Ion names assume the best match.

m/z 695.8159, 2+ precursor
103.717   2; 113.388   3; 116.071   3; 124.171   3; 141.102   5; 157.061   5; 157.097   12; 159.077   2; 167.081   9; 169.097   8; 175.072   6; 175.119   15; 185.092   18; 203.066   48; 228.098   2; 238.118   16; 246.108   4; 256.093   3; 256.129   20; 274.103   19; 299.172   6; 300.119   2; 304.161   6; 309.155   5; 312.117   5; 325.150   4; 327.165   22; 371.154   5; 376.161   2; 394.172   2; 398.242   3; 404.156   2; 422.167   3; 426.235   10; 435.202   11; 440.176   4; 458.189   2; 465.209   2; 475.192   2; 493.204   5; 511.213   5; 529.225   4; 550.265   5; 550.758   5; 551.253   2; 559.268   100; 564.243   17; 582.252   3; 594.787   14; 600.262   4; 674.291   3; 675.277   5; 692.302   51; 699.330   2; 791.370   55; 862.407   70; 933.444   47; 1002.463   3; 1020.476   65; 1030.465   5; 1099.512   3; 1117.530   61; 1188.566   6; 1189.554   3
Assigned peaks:
mz,ion
175.119,y1
304.161,y2
435.202,y3
564.243,y4
692.302,y5
791.370,y6
862.407,y7
933.444,y8
1020.476,y9
1117.530,y10
559.268,y10 2+
1188.566,y11
594.787,y11 2+
203.066,b2
274.103,b3
371.154,b4
458.189,b5
529.225,b6
600.262,b7
699.330,b8
674.291,y5-H2O
675.277,y5-NH3
1002.463,y9-H2O
1099.512,y10-H2O
550.265,y10-H2O 2+
550.758,y10-NH3 2+
256.093,b3-H2O
440.176,b5-H2O
511.213,b6-H2O
582.252,b7-H2O
175.072,a2
246.108,a3
141.102,int. AP-CO
157.097,int. PS-CO
159.077,int. SA
167.081,int. PS-H2O
169.097,int. AP
185.092,int. PS
238.118,int. APS-H2O
256.129,int. APS
299.172,int. AVQ
327.165,int. APSA
426.235,int. PSAAV
Assignment: SDAPSAAVQEMER, probability 99%
Modified residues: none
Theoretical neutral mass: 1389.6194 Da
Mass error: -1.6 ppm
Bonds covered: 11 of 12
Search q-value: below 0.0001
Protein's organism: Paracoccus denitrificans
Measured neutral mass: 1389.617 Da

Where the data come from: Origin (species): Paracoccus denitrificans SD1. Protein cleavage by trypsin. Recorded with HCD fragmentation (instrument: Orbitrap Exploris 480).